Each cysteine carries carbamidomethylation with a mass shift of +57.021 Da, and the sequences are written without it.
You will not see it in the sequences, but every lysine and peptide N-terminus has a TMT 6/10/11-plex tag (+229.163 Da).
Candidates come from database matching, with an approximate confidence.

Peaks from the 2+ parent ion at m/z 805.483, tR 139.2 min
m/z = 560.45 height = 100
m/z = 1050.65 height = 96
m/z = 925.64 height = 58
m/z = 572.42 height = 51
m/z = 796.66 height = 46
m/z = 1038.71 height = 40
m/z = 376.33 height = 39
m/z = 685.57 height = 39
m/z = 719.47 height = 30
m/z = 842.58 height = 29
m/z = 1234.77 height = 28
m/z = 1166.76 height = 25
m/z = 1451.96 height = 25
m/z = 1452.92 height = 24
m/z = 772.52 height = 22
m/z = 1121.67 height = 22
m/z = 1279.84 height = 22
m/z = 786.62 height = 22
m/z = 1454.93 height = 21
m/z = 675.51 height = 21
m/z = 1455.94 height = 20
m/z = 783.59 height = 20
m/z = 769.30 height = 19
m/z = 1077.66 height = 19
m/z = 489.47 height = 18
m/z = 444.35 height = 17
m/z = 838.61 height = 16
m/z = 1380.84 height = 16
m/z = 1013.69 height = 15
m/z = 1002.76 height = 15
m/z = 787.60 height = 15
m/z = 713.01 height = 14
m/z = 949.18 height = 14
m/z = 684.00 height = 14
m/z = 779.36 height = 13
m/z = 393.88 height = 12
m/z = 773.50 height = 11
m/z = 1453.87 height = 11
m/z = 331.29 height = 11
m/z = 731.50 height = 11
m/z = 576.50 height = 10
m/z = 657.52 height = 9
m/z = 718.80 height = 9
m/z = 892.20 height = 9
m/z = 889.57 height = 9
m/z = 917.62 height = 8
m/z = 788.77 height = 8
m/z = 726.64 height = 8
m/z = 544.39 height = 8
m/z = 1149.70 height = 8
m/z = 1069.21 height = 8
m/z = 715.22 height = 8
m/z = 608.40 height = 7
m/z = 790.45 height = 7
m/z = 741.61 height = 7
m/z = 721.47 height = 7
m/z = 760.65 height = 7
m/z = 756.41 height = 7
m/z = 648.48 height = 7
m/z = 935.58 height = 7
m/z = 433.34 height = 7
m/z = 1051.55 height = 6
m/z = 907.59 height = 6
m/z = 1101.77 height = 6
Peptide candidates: {"TLQISYDALK": "99%"}
PTMs: only the fixed ones | Share of listed intensity explained: 59% | Bonds covered: 9 of 9 | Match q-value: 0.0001 | Protein match: Endosome-associated-trafficking regulator 1 (ENTR1, Q96C92) | Location: 266-275
Annotation: 376.33 (y1), 489.47 (y2), 560.45 (y3), 675.51 (y4), 838.61 (y5), 925.64 (y6), 1038.71 (y7), 1166.76 (y8), 1279.84 (y9), 331.29 (b1), 444.35 (b2), 572.42 (b3), 685.57 (b4), 772.52 (b5), 935.58 (b6), 1050.65 (b7), 1121.67 (b8), 1234.77 (b9), 1149.70 (y8-NH3), 917.62 (b6-H2O), 544.39 (a3), 657.52 (a4 or y4-H2O), 796.66 (prec-H2O++), 773.50 (b5 iso1), 1051.55 (b7 iso1)

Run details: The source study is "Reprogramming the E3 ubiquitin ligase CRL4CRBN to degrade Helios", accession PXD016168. The sample was obtained from Homo sapiens. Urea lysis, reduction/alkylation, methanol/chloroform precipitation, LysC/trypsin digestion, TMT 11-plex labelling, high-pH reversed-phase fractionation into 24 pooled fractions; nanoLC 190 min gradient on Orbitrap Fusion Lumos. Recorded for this sample: run type: fraction series; strain: Jurkat; material: cells; health: T-cell acute lymphoblastic leukemia cell line; time: 4 hours; tmt channels: vehicle (DMSO) x3, ALV1 1 µM, ALV2 1 µM; fraction: 14. The sample was digested using trypsin. Mass spectrometer: Orbitrap Fusion Lumos. Fragmentation method: CID. The fragment scans are low resolution (about ±0.5 m/z).